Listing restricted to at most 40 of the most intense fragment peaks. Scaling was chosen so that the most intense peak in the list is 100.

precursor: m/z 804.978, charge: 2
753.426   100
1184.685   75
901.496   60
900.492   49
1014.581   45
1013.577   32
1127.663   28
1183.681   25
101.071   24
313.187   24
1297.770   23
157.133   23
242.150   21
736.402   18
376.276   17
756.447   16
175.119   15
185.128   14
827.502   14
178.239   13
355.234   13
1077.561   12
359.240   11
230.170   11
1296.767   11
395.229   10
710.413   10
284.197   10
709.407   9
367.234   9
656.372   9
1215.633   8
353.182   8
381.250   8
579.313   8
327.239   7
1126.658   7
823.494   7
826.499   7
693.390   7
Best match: ALQLGLLFPPAEALR - near certain
Calculated mass: 1607.9399 Da
Explained intensity: 51%
Cleavages seen: 10 of 14
From protein: Enoyl-CoA delta isomerase 1 (ECI1, A0ABI7WFY7)
Protein positions: 335-349
Species: Felis catus
Order not fixed by the main ion series: A1-L2, P10-E12, A13-L14
Assigned peaks:
753.426   100 (y7)
1184.685   75 (none)
901.496   60 (none)
900.492   49 (y8)
1014.581   45 (none)
1013.577   32 (y9)
1127.663   28 (none)
1183.681   25 (y11)
101.071   24 (immonium Q)
313.187   24 (b3)
1297.770   23 (none)
157.133   23 (a2)
242.150   21 (internal-LQ)
736.402   18 (y7-NH3)
376.276   17 (none)
756.447   16 (none)
175.119   15 (y1)
185.128   14 (b2)
827.502   14 (none)
178.239   13 (none)
355.234   13 (internal-LQL)
1077.561   12 (none)
359.240   11 (y3)
230.170   11 (none)
1296.767   11 (y12)
395.229   10 (none)
710.413   10 (none)
284.197   10 (internal-LGL)
709.407   9 (none)
367.234   9 (none)
656.372   9 (y6)
1215.633   8 (none)
353.182   8 (none)
381.250   8 (none)
579.313   8 (internal-PPAEAL)
327.239   7 (none)
1126.658   7 (y10)
823.494   7 (none)
826.499   7 (none)
693.390   7 (none)

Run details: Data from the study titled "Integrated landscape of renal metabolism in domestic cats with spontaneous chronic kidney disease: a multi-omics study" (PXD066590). Taxon: Felis catus. Sample conditions: material: kidney medulla. The digestion used trypsin. Acquisition instrument: Orbitrap Fusion Lumos.